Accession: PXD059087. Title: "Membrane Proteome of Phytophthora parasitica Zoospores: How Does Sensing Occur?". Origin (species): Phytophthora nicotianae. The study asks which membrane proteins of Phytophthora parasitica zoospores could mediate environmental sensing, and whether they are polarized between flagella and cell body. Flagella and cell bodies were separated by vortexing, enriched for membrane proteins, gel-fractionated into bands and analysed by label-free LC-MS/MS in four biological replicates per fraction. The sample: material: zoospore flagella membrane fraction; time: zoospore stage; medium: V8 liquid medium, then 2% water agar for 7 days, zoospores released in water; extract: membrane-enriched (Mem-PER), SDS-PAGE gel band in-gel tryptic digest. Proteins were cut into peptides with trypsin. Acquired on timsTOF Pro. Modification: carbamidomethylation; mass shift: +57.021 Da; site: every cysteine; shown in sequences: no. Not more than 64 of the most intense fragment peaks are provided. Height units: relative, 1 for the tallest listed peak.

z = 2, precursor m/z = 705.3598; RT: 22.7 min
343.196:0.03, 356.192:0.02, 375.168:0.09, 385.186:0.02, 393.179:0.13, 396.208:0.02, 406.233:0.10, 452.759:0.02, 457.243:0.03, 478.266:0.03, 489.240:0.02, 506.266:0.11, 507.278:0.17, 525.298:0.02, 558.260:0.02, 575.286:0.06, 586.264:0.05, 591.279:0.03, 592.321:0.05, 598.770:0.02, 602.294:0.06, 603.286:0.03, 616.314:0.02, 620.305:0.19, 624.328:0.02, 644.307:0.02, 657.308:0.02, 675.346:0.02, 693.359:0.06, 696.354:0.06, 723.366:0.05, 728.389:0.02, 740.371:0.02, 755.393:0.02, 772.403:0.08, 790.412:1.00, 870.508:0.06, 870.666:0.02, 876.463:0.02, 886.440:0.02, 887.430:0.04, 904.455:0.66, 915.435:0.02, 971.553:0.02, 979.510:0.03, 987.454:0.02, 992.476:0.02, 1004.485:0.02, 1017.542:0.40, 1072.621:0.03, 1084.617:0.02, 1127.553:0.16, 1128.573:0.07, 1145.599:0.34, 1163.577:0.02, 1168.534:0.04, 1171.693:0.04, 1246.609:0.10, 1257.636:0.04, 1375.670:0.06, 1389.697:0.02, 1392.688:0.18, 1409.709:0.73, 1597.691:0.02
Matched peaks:
y4 406.233
y5 +T 507.278
y6 +W 693.359
y7 +P 790.412
y8 +N 904.455
y9 +L 1017.542
y10 +Q 1145.599
b3 +YTQ 393.179
b4 +L 506.266
b5 +N 620.305
b8 +PWT 1004.485
y6-H2O 675.346
y7-H2O 772.403
y8-H2O 886.440
y8-NH3 887.430
y10-NH3 1128.573
b3-H2O 375.168
b4-NH3 489.240
b5-H2O 602.294
b5-NH3 603.286
b8-NH3 987.454
a4 478.266
prec-H2O^2+ 696.354
prec 1409.709
internal TQL 343.196
internal QLN 356.192
internal PWT 385.186
internal TQLN 457.243
internal PWTGTT 644.307
Call: YTQLNPWTGTTK
Chance of being right: 99%
Next best: none in contention
Theoretical neutral mass: 1408.6987 Da
Precursor error: +4.5 ppm
Explained intensity: 77%
Cleavages seen: 7 of 11
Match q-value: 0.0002
Observed mass: 1408.705 Da
Peptide ends: one end was not made by the enzyme
Order not shown by the fragments: Y1-T2, G9-K12